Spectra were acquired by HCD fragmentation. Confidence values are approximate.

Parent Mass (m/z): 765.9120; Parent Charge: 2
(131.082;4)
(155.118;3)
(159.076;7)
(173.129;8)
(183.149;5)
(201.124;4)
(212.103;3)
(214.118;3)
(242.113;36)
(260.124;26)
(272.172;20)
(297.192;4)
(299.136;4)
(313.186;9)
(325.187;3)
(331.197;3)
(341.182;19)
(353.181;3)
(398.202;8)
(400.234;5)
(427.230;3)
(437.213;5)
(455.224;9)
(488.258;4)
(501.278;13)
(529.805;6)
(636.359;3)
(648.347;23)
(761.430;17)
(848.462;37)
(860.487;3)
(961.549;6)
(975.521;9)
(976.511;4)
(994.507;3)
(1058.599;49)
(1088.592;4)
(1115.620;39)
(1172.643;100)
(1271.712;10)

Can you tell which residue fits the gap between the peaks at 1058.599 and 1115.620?
Spacing 57.021 -> glycine (G), residue mass 57.021.

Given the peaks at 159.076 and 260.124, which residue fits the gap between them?
Gap of 101.048 observed, consistent with residue mass 101.048 for threonine (T).

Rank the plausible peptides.
1. SATVGGPISLFTQPR (90%)

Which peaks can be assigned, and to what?
* 272.172 = y_2
* 400.234 = y_3
* 501.278 = y_4
* 648.347 = y_5
* 761.430 = y_6
* 848.462 = y_7
* 961.549 = y_8
* 1058.599 = y_9
* 529.805 = y_9++
* 1115.620 = y_10
* 1172.643 = y_11
* 1271.712 = y_12
* 636.359 = y_12++
* 159.076 = b_2
* 260.124 = b_3
* 242.113 = b_3-H2O
* 341.182 = b_4-H2O
* 398.202 = b_5-H2O
* 455.224 = b_6-H2O
* 131.082 = a_2
* 173.129 = internal TV-CO
* 201.124 = internal TV
* 212.103 = internal GGP
* 214.118 = internal VGG
* 325.187 = internal GGPI

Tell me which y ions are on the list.
y2, y3, y4, y5, y6, y7, y8, y9, y10, y11 and y12.

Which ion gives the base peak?
For m/z 1172.643, the assignment is y_11: the last 11 residues (GGPISLFTQPR), charge 1+.

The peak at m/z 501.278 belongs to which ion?
At m/z 501.278 the ion is y_4, which denotes the last 4 residues (TQPR), charge 1+.

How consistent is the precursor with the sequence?
The error is -7.0 ppm, given a calculated m/z of 765.9174.